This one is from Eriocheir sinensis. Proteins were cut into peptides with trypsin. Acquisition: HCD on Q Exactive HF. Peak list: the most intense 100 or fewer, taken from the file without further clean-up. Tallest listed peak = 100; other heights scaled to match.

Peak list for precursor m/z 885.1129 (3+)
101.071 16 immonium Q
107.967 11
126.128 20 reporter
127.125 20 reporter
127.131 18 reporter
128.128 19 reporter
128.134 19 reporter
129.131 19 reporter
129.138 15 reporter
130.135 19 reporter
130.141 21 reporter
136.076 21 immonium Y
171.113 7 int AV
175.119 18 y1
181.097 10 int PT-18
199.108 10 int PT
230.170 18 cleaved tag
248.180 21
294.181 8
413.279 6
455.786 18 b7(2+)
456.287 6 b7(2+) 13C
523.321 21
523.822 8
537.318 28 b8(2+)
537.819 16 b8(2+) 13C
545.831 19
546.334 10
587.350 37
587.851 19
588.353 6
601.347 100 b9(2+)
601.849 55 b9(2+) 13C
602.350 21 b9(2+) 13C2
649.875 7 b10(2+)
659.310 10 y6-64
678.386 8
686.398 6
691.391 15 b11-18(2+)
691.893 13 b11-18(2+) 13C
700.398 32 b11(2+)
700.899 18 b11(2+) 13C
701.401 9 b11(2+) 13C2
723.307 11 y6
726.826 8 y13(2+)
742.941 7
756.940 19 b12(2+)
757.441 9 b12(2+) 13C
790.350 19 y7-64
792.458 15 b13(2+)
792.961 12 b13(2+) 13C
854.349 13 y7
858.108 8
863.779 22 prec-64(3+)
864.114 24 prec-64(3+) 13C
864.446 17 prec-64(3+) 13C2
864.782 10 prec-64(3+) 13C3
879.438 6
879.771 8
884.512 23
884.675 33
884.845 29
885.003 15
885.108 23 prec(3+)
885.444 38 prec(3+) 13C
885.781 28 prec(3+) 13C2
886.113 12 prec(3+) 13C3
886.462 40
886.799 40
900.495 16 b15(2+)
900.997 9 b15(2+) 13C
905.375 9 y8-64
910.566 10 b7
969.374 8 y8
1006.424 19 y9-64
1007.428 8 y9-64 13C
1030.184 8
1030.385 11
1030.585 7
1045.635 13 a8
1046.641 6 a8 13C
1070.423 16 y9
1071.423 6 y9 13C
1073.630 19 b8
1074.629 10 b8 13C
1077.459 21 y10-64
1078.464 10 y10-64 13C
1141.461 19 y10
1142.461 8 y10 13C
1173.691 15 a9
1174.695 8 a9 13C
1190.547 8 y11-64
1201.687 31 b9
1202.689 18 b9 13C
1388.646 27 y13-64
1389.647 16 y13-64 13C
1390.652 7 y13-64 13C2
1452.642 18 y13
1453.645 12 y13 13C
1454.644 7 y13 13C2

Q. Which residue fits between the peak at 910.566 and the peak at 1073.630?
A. Gap 163.064: tyrosine (Y), residue mass 163.063.

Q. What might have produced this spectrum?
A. [TMT6plex]-RIPSAVGYQPTLATDMGSM[Oxidation]QER
Assignment confidence: 98%

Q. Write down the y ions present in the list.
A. y1, y6, y7, y8, y9, y10 and y13.

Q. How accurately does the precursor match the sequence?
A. Calculated m/z 885.1140 implies an error of -1.3 ppm.

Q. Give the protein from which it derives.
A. ATP synthase subunit beta (ATPase, A0AAF0Z413), residues 321 to 342.